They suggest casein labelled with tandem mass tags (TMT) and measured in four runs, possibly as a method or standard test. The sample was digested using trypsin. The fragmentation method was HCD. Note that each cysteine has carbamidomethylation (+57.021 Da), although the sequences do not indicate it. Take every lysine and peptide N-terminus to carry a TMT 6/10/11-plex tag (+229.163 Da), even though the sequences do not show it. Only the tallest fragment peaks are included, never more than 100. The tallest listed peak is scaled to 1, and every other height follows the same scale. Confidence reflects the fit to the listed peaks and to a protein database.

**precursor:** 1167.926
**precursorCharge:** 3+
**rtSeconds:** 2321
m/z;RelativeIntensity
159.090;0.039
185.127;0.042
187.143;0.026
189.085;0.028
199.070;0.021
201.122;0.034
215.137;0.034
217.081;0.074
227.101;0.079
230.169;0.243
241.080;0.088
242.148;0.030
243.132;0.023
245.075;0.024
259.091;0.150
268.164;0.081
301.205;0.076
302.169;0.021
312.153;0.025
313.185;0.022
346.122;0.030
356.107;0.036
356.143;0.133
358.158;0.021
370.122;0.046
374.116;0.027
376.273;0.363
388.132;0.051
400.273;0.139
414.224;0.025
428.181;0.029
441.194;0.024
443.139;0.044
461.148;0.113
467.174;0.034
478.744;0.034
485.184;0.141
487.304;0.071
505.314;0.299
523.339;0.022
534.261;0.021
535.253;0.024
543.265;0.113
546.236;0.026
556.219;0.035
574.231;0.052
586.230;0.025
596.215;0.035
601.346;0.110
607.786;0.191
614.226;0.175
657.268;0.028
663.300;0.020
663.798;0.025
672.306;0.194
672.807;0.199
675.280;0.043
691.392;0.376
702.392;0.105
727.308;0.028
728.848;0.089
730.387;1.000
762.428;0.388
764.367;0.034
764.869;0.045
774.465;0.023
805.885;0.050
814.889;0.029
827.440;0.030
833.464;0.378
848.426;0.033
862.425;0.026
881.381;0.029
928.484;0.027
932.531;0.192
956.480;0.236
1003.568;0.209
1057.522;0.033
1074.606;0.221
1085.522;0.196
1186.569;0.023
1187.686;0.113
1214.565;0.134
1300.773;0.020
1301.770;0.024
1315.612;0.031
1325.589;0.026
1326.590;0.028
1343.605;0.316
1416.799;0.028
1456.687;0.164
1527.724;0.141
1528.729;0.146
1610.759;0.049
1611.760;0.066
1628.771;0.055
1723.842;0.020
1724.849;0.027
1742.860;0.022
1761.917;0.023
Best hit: AVSNEPEEEELATLSEEDIIAAVAAWEK (near certain)
Molecular formula: C148[13C]8H247N33[15N]2O55
Monoisotopic mass: 3500.7816 Da
Share of listed intensity explained: 81%
Bond coverage: 23 of 27
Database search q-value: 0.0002
Matched peaks: 730.387 b5; 762.428 y4; 833.464 y5; 691.392 y3; 376.273 y1; 1343.605 b10; 505.314 y2; 230.169 tag ion; 956.480 b7; 1074.606 y8; 1003.568 y7; 1085.522 b8; 932.531 y6; 614.226 internal PEEEE; 1456.687 b11; 259.091 internal EE; 1528.729 b12 isotope; 1527.724 b12; 485.184 internal EPEE; 400.273 b2; 1214.565 b9; 356.143 internal EPE; 461.148 internal SEED; 1187.686 y9; 601.346 b4; 702.392 a5; 241.080 internal EE-H2O; 227.101 internal EP; 301.205 b1; 217.081 internal SE; 487.304 b3; 1611.760 b13-H2O isotope; 1628.771 b13; 388.132 internal EEE; 1610.759 b13-H2O; 370.122 internal EEE-H2O; 185.127 internal LA; 159.090 imm(W); 356.107 internal EED-H2O; 201.122 internal LS; 215.137 internal TL; 1057.522 a8; 1315.612 a10; 346.122 internal SEE; 242.148 internal AAV; 827.440 b6; 727.308 internal PEEEEL; 189.085 internal SE-CO; 1326.590 b10-NH3; 1724.849 b14-H2O isotope; 928.484 a7; 374.116 internal EED; 187.143 internal TL-CO; 1325.589 b10-H2O; 1301.770 y10 isotope; 245.075 internal ED; 1186.569 a9; 243.132 internal EL; 313.185 internal AAVA; 358.158 internal EDI; 199.070 internal SE-H2O; 302.169 internal TLS; 1723.842 b14-H2O; 1300.773 y10